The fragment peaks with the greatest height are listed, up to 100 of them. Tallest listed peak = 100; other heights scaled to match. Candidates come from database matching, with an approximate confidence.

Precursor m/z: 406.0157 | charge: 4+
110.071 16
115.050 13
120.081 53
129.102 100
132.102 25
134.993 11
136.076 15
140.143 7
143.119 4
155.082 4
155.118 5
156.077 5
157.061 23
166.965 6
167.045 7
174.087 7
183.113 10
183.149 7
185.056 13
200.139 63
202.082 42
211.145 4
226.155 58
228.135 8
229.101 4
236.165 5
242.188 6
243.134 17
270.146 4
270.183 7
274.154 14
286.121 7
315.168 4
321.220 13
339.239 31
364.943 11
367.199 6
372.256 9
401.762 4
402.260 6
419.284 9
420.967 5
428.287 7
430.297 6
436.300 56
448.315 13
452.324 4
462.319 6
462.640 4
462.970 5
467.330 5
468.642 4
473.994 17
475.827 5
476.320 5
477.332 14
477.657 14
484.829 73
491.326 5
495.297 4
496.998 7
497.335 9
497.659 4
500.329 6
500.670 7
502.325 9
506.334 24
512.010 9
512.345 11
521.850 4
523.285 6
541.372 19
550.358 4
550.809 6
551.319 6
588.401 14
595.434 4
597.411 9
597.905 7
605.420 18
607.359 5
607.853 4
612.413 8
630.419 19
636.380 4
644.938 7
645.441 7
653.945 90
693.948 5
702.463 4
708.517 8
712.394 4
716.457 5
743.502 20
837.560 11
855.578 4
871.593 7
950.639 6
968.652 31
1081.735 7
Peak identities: 132.10 y1 | 502.33 y4 | 630.42 y5 | 743.50 y6 | 372.26 y6++ | 871.59 y7 | 436.30 y7++ | 968.65 y8 | 484.83 y8++ | 1081.74 y9 | 541.37 y9++ | 605.42 y10++ | 653.95 y11++ | 473.99 y12+++ | 512.01 y13+++ | 202.08 b2 | 315.17 b3 | 243.13 y2-H2O | 612.41 y5-H2O | 950.64 y8-H2O | 475.83 y8-H2O++ | 476.32 y8-NH3++ | 644.94 y11-H2O++ | 185.06 b2-NH3 | 523.29 b5-NH3 | 174.09 a2 | 401.76 p-NH3++++ | 339.24 LPK internal | 452.32 LPKL internal | 708.52 PKLKKL internal | 512.35 y13+++ iso1 | 645.44 y11-H2O++ iso1
Best candidate: SNLPKLPKLKKLEL
Confidence in the match: 0.99
Formula: C76H137N19O19; Theoretical neutral mass: 1620.0338 Da; Mass error: -0.1 ppm; Matched intensity: 44%; Cleavages seen: 11 of 13; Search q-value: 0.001; Protein match: Acidic leucine-rich nuclear phosphoprotein 32 family member B (ANP32B, Q92688); Taxon: Homo sapiens; Observed mass: 1620.034 Da; Order not shown by the fragments: K11-E13

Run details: The study covers Escherichia coli and Homo sapiens. Sample details: strain: A549; material: cells. Digestion enzyme: none used. MS/MS on Orbitrap Exploris 480, fragmentation by HCD.